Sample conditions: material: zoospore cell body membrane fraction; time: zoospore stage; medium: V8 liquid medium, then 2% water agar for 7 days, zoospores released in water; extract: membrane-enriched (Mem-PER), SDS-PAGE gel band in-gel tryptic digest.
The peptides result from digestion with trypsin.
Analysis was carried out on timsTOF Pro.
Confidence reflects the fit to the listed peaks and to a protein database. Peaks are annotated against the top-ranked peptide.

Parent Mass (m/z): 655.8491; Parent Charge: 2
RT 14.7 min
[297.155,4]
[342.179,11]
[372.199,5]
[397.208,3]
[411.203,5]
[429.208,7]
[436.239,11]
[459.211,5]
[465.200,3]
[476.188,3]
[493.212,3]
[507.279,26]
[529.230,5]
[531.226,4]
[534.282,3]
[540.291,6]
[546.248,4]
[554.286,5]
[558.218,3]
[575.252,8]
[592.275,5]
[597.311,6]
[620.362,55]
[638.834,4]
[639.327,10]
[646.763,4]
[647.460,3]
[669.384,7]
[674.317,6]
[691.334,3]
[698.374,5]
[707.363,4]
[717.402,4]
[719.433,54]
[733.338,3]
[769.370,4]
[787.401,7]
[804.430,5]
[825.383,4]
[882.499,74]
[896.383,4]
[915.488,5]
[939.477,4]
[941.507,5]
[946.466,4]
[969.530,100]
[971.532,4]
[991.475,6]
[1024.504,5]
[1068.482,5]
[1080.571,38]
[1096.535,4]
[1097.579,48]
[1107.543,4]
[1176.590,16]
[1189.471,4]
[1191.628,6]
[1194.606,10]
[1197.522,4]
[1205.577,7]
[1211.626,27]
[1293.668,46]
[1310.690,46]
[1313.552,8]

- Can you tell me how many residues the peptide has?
  The peptide is 12 residues long.

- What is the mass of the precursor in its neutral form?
  1309.684 Da, obtained as 2 × (m/z − 1.00728).

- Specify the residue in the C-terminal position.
  Lysine (K)

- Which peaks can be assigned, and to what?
  b3 at 342.179, b4-H2O at 411.203, b4 at 429.208, y4 at 436.239, y5 at 507.279, y10-H2O^2 at 540.291, b5-NH3 at 575.252, b5 at 592.275, y11-H2O^2 at 597.311, y6 at 620.362, b6-NH3 at 674.317, b6 at 691.334, y7 at 719.433, b7-NH3 at 787.401, b7 at 804.430, y8 at 882.499, y9 at 969.530, y10-NH3 at 1080.571, y10 at 1097.579, y11-NH3 at 1194.606, y11 at 1211.626

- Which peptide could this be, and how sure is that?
  * VNQSYVIATSTK (prob. 0.99)

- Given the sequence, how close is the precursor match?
  -3.2 ppm, based on a calculated m/z of 655.8512.

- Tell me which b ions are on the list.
  b3, b4, b5, b6 and b7.

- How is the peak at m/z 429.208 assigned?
  m/z 429.208 represents b4, namely the first 4 residues (VNQS), charge 1+.